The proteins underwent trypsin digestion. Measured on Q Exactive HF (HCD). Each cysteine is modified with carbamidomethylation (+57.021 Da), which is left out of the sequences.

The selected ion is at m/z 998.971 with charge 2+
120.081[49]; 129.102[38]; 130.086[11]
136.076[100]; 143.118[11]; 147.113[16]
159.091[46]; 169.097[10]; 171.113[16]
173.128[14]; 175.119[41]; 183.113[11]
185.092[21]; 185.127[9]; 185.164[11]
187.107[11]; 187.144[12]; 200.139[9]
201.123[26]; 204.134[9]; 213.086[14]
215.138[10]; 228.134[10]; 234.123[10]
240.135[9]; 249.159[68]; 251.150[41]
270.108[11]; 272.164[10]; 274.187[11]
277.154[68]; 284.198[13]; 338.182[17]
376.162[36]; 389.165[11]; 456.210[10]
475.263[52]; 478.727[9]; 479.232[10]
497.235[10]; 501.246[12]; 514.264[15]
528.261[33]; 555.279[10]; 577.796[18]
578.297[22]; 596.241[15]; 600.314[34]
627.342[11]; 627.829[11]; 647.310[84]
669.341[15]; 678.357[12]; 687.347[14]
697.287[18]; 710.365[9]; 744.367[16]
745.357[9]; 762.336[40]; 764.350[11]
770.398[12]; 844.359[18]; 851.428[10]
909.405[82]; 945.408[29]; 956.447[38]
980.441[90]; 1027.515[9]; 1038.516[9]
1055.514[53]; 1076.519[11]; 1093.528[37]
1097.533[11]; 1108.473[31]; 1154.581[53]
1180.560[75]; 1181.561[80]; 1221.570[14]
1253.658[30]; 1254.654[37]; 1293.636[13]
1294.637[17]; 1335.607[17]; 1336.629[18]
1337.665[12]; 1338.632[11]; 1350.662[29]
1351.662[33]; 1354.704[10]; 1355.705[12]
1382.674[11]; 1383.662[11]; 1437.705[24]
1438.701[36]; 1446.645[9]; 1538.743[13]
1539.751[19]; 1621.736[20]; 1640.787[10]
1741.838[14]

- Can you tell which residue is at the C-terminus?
  That is tyrosine (Y).

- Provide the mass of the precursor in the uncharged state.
  First m/z − 1.00728, then × 2: 1995.927 Da.

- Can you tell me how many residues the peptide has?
  Residues: 17.

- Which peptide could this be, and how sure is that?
  LYVSAQNLYTFTGYHGY
Estimated confidence: very strong

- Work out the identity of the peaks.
  120.081 [immonium F] | 136.076 [immonium Y] | 249.159 [a2] | 277.154 [b2] | 376.162 [y3] | 596.241 [y5] | 697.287 [y6] | 844.359 [y7] | 945.408 [y8] | 1108.473 [y9] | 1221.570 [y10] | 1335.607 [y11] | 1446.645 [y12-NH3] | 1621.736 [y14] | 1741.838 [b15-NH3]